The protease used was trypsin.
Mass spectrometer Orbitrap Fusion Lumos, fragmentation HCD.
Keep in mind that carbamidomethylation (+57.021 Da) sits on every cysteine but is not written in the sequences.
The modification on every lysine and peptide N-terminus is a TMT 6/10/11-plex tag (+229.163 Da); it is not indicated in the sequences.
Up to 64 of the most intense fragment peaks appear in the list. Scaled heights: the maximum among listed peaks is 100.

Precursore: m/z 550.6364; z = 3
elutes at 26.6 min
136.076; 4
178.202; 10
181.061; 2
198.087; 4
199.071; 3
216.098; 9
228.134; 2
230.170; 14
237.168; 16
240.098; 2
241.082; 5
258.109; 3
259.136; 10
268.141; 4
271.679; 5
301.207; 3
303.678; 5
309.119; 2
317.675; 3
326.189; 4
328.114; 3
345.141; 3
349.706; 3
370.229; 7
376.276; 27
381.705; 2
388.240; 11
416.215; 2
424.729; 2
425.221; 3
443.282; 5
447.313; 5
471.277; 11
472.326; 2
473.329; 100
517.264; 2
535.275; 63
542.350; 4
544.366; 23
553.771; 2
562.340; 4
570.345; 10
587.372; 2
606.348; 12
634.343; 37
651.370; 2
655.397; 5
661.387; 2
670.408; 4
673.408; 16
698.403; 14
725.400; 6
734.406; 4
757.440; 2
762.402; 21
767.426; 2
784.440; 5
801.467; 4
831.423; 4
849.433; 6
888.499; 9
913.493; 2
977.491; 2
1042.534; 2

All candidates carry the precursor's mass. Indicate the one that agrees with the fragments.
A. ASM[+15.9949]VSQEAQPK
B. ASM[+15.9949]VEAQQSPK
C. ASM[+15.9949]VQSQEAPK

The answer is C.

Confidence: 99%
Ion assignments:
| m/z | ion |
|---|---|
| 376.276 | y1 +K |
| 473.329 | y2 +P |
| 237.168 | y2++ |
| 544.366 | y3 +A |
| 673.408 | y4 +E |
| 801.467 | y5 +Q |
| 888.499 | y6 +S |
| 301.207 | b1 +A |
| 388.240 | b2 +S |
| 535.275 | b3 +M[+15.9949] |
| 634.343 | b4 +V |
| 762.402 | b5 +Q |
| 849.433 | b6 +S |
| 977.491 | b7 +Q |
| 655.397 | y4-H2O |
| 784.440 | y5-NH3 |
| 370.229 | b2-H2O |
| 471.277 | b3-CH4SO |
| 517.264 | b3-H2O |
| 570.345 | b4-CH4SO |
| 698.403 | b5-CH4SO |
| 831.423 | b6-H2O |
| 913.493 | b7-CH4SO |
| 1042.534 | b8-CH4SO |
| 606.348 | a4 |
| 734.406 | a5 |
| 198.087 | internal-QS-H2O |
| 216.098 | internal-QS |
| 228.134 | internal-VQ |
| 240.098 | internal-QE-H2O |
| 258.109 | internal-QE |
| 345.141 | internal-SQE |
| 230.170 | tag ion |